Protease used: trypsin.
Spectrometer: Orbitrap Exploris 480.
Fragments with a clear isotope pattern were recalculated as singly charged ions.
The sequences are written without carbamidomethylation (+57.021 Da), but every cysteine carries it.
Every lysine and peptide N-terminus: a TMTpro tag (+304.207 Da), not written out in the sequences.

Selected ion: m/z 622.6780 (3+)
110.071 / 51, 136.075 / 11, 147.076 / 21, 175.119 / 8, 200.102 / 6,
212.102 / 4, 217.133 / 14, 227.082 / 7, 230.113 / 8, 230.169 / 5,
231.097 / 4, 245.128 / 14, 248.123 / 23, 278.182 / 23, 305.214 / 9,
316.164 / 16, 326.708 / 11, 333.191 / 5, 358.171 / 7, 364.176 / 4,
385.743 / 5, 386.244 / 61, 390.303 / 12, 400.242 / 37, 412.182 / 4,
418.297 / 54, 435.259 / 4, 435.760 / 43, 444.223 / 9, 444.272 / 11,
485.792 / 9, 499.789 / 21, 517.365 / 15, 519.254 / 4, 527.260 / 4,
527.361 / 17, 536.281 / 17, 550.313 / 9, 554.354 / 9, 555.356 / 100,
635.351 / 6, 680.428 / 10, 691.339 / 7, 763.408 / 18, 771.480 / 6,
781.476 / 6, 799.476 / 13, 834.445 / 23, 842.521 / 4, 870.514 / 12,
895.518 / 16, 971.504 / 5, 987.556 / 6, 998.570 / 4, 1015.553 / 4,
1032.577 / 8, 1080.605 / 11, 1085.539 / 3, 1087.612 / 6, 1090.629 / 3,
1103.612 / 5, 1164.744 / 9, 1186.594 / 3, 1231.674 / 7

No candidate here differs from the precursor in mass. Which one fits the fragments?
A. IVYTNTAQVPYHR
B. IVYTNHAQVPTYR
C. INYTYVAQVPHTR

B; IVYTNHAQVPTYR. Matched b and y ions: 9 for A, 16 for B and 2 for C.

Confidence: 99%
Fragment assignments:
  175.119 y1
  536.281 y4
  635.351 y5
  763.408 y6
  834.445 y7
  971.504 y8
  1085.539 y9
  1186.594 y10
  418.297 b1
  517.365 b2
  680.428 b3
  781.476 b4
  895.518 b5
  1032.577 b6
  1103.612 b7
  1231.674 b8
  519.254 y4-NH3
  1015.553 b6-NH3
  390.303 a1
  110.071 imm(H)
  136.075 imm(Y)
  305.214 intact tag